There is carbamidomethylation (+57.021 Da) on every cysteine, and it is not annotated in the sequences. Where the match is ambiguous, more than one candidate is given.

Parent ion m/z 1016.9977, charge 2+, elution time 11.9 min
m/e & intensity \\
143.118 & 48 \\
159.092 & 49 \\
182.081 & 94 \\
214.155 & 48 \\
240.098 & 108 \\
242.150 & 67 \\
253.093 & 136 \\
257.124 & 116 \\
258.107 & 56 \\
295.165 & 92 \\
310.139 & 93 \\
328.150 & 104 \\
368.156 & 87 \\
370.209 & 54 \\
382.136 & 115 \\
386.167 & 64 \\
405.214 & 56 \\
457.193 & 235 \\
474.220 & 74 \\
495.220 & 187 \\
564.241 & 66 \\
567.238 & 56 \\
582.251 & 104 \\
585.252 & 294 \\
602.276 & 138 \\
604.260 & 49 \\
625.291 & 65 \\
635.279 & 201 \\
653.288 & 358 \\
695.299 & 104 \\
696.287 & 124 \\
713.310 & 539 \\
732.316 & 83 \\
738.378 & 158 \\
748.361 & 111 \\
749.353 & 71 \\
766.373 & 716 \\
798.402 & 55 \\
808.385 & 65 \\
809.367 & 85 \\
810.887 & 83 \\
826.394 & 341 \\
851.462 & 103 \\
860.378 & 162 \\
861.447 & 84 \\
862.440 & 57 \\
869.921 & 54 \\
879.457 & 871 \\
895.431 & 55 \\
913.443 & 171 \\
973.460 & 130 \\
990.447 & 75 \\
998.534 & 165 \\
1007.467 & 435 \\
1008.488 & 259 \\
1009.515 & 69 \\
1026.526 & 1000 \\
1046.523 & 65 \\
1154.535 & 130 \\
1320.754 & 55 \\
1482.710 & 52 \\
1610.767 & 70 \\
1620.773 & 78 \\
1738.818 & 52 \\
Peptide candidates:
#1 HDELSAILFPTEEQQIY: high
PTMs: none; Theoretical neutral mass: 2031.9789 Da; Cleavages seen: 13 of 16; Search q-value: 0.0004; Protein match: Vitellogenin B (A0A4Y5R7W2); Position in protein: 658-674; Measured neutral mass: 2031.981 Da; Residues the ladder does not order: H1-D2, P10-T11
What each peak is: y1 at 182.081, y2 at 295.165, y6 at 809.367, y8 at 1007.467, y9 at 1154.535, b2 at 253.093, b3 at 382.136, b4 at 495.220, b5 at 582.251, b6 at 653.288, b7 at 766.373, b8 at 879.457, b9 at 1026.526, b13 at 1482.710, b14 at 1610.767, b15 at 1738.818, b15 2+ at 869.921, y3-H2O at 405.214, y8-NH3 at 990.447, b5-H2O at 564.241, b6-H2O at 635.279, b7-H2O at 748.361, b8-H2O at 861.447, a6 at 625.291, a7 at 738.378, a8 at 851.462, a9 at 998.534, precursor-NH3 2+ at 1008.488, internal-QI-CO at 214.155, internal-EQ-H2O at 240.098, internal-QI at 242.150, internal-QQ at 257.124, internal-EQ at 258.107, internal-PTE-H2O at 310.139, internal-PTE at 328.150, internal-EQQ-H2O at 368.156, internal-QQI at 370.209, internal-EQQ at 386.167, internal-PTEE at 457.193, internal-PTEEQ at 585.252, internal-PTEEQQ at 713.310

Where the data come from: Sample details: material: dried whole insect powder. The proteins were cleaved with trypsin. The experiment used Q Exactive HF as its mass spectrometer.